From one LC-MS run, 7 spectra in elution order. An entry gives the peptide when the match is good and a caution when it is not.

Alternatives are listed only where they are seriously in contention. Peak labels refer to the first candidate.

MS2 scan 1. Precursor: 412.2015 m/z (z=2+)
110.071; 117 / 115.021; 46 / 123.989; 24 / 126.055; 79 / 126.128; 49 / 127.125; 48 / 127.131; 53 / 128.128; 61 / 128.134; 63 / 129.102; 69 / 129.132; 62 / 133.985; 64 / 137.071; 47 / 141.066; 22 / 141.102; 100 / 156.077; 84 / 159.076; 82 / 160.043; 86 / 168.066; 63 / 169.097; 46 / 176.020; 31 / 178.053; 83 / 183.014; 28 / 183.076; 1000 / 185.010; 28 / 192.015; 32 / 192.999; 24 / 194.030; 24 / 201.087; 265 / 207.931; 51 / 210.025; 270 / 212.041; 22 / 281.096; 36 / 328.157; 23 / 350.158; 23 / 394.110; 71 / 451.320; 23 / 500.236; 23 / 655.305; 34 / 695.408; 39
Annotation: none made
Best candidate: unassigned

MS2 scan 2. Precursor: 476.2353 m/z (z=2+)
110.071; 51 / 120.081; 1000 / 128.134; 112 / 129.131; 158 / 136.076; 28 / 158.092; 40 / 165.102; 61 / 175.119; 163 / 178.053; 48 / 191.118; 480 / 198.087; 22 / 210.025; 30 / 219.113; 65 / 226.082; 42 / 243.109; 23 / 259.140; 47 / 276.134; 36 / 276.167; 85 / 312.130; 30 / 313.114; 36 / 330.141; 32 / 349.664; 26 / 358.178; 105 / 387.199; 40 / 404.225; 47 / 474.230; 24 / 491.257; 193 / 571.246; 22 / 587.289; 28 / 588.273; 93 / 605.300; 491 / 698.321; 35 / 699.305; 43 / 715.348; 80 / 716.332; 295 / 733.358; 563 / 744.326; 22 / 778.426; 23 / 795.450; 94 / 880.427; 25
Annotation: 175.119: y1 +R, 276.167: y2 +T, 404.225: y3 +Q, 491.257: y4 +S, 605.300: y5 +N, 733.358: y6 +Q, 880.427: y7 +F, 219.113: b2 +AF, 158.092: y1-17, 259.140: y2-17, 387.199: y3-17, 474.230: y4-17, 587.289: y5-18, 588.273: y5-17, 715.348: y6-18, 716.332: y6-17, 358.178: y6-18^2, 330.141: b3-17, 191.118: a2, 243.109: internal QN, 276.134: internal FQ, 120.081: F immonium
Best candidate: AFQNSQTR
Conf.: 99%
Chemical formula: C39H62N14O14
Organism: Mus musculus
Residues the ladder does not order: none

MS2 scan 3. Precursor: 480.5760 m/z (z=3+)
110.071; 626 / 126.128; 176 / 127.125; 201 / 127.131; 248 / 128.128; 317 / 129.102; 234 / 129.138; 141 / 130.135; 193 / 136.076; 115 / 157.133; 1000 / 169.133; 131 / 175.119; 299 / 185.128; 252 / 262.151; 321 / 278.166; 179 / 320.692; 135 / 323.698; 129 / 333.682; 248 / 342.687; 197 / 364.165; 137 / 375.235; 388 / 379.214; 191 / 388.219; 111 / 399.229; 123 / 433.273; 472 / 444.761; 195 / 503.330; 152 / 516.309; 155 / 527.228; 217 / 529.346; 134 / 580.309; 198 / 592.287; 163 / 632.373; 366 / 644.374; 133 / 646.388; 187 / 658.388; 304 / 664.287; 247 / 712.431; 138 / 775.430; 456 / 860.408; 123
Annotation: none made
Best candidate: unassigned

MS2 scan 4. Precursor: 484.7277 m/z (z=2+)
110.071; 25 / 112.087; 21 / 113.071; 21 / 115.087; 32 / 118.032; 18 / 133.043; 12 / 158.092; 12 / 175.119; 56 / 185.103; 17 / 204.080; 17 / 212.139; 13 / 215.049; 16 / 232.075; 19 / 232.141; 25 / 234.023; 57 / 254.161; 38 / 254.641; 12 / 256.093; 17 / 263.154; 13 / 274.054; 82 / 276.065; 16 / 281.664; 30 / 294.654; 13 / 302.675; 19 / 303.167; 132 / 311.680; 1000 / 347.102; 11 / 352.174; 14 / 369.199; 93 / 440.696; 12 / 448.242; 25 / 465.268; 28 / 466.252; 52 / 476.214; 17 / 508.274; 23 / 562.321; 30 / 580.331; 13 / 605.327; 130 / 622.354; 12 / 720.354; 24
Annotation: 175.119: y1 +R, 232.141: y2 +G, 369.199: y3 +H, 263.154: y4^2 +R, 622.354: y5 +P, 311.680: y5^2, 232.075: b2 +AC[Carbamidomethyl], 347.102: b3 +D, 158.092: y1-17, 352.174: y3-17, 508.274: y4-17, 254.641: y4-17^2, 605.327: y5-17, 303.167: y5-17^2, 720.354: y6-17, 440.696: y7-17^2, 204.080: a2, 476.214: precursor-17^2, 254.161: internal PR, 276.065: internal C[Carbamidomethyl]D, 448.242: internal PRHG, 110.071: H immonium, 112.087: R-17 immonium, 133.043: C(cam) immonium
Best candidate: AC[Carbamidomethyl]DPRHGR
Conf.: 99%
Chemical formula: C37H61N17O12S
Residues the ladder does not order: A1-C2

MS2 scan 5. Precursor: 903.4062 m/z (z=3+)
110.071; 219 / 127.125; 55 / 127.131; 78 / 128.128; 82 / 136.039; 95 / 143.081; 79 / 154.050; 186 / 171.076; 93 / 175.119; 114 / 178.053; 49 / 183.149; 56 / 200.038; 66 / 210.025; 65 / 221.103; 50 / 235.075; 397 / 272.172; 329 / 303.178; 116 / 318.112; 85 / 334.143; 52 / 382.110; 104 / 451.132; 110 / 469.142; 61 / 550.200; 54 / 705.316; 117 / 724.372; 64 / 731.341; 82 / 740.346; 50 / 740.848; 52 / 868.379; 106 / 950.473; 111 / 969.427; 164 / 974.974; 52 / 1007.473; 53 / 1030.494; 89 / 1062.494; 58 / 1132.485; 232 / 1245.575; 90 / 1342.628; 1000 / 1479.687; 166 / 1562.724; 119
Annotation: 175.119: y1 +R, 303.178: y2 +Q, 705.316: y6, 868.379: y7 +Y, 969.427: y8 +T, 1132.485: y9 +Y, 1245.575: y10 +I, 1342.628: y11 +P, 1479.687: y12 +H, 740.346: y12^2, 382.110: b3 +SMM[Dioxidation], 469.142: b4 +S, 731.341: y12-18^2, 1562.724: y13-64, 1062.494: y18-17^2, 451.132: b4-18, 550.200: b5-18, 110.071: H immonium, 740.848: y12^2 M+1
Best candidate: SMM[Dioxidation]SVQSSLVM[Oxidation]HPIYTYGSEEQR
Conf.: 55%
Next best: SM[Dioxidation]MSVQSSLVM[Oxidation]HPIYTYGSEEQR - 30%
Organism: Mus musculus

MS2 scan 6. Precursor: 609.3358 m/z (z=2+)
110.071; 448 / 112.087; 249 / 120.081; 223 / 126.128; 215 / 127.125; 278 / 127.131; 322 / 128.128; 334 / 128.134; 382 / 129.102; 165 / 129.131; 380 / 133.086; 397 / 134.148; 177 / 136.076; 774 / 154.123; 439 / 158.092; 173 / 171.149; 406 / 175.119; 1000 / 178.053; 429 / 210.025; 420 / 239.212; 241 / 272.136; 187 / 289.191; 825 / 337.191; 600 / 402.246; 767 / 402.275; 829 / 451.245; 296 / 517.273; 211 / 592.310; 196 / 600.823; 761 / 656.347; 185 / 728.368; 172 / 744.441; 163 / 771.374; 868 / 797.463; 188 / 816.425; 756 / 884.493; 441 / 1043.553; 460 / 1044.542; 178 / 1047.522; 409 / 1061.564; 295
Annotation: 175.119: y1 +R, 797.463: y7, 884.493: y8 +S, 1043.553: b10, 158.092: y1-17, 600.823: precursor-17^2, 110.071: H immonium, 112.087: R-17 immonium, 136.076: Y immonium
Best candidate: YGISSAHTLLR
Conf.: 55%

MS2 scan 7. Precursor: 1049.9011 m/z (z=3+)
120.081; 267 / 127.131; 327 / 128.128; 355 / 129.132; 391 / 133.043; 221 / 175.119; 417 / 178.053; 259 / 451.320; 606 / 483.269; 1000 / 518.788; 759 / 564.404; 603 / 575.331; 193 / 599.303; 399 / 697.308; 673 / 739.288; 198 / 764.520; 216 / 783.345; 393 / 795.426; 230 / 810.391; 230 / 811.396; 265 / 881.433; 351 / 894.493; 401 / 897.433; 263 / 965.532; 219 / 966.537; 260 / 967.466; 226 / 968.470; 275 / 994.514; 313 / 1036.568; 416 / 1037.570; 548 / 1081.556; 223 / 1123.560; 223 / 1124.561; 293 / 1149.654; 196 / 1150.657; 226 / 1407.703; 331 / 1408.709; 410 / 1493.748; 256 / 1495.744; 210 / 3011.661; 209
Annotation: 175.119: y1 +R, 697.308: y5, 810.391: y6 +I, 881.433: y7 +A, 994.514: y8 +L, 1123.560: y9 +E, 1407.703: y13, 1124.561: y22-18^2, 133.043: C(cam) immonium, 811.396: y6 M+1, 1408.709: y13 M+1
Best candidate: LEKSPKPVVAAISGSC[Carbamidomethyl]LGGGLELAIAC[Carbamidomethyl]QYR via the M+3 peak
Conf.: 60%

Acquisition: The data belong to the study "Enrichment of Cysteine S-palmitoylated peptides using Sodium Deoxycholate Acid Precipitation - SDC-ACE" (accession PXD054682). The study covers Acyrthosiphon pisum and Mus musculus. The sample: material: tissue membrane protein fraction (pooled TMT mix of six tissues); tmt channels: kidney, heart, brain, liver, brown adipose tissue, white adipose tissue (2 replicates each), tissue mixture; extract: SDC-ACE enriched de-palmitoylated peptides; method: TMTpro labelling, high pH RP fractionation, Orbitrap Exploris 480, HCD; fraction: high pH fraction 02. Proteins were cut into peptides with trypsin. Fragmentation was done with HCD.